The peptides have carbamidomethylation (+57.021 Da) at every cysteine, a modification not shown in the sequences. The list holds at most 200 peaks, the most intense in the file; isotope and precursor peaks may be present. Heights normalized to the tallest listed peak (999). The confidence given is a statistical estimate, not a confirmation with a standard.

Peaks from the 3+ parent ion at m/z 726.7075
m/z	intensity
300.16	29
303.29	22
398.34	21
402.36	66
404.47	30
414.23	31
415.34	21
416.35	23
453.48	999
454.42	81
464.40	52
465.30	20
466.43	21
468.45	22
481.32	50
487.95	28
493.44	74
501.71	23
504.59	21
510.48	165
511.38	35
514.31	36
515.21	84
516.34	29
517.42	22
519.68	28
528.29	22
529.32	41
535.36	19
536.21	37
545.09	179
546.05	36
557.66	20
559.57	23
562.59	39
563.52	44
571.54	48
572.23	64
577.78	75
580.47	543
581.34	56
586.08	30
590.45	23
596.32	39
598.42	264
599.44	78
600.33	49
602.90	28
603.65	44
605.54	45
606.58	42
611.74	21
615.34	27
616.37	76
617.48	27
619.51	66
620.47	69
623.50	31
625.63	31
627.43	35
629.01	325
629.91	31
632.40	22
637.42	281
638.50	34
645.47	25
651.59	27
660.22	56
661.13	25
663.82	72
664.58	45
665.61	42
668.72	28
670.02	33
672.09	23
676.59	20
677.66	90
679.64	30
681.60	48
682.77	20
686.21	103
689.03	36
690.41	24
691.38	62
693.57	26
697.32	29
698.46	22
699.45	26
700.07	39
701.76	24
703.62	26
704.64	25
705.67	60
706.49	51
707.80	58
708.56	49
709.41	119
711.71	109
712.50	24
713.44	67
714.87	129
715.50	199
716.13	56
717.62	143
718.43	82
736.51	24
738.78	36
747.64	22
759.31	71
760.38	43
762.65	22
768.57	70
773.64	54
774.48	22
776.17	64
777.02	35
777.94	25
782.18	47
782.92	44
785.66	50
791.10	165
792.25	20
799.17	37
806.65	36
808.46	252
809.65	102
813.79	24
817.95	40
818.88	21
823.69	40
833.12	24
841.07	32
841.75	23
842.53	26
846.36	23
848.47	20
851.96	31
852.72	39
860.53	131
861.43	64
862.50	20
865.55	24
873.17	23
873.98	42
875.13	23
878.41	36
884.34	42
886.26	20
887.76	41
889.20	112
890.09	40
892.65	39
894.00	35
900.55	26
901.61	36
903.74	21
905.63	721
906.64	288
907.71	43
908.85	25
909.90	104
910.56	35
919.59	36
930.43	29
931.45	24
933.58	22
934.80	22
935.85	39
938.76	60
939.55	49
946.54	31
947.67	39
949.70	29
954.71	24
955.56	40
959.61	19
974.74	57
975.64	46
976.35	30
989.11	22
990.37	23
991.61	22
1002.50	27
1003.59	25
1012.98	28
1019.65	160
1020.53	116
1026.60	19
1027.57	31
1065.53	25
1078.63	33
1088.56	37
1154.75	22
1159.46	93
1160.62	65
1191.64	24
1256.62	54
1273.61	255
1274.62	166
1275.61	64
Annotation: 598.42 (y5), 808.46 (y7), 905.63 (y8), 453.48 (y8++), 1019.65 (y9), 510.48 (y9++), 515.21 (b4), 616.37 (b5), 860.53 (b7), 1088.56 (b9), 545.09 (b9++), 1159.46 (b10), 580.47 (b10++), 1273.61 (b11), 637.42 (b11++), 686.21 (b12++), 791.10 (b14++), 889.20 (b16++), 516.34 (b4 isotope), 599.44 (y5 isotope), 617.48 (b5 isotope), 809.65 (y7 isotope), 861.43 (b7 isotope), 906.64 (y8 isotope), 1020.53 (y9 isotope), 1160.62 (b10 isotope), 1274.62 (b11 isotope)
Putative peptide: HDYVTLMNNANPPLPVVQR - 0.99
Calculated monoisotopic mass: 2177.1052 Da
Precursor error: -2.1 ppm
Bond coverage: 9 of 18
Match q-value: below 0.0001
Neutral mass: 2177.101 Da

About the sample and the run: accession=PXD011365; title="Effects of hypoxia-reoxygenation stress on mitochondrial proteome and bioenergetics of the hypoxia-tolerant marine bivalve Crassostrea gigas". Source species: Magallana gigas. Conditions of this sample: material: gill mitochondria; extract: phosphoprotein-enriched mitochondrial proteins. enzyme=trypsin. Fragments were measured at unit resolution, so match them within 0.5 m/z.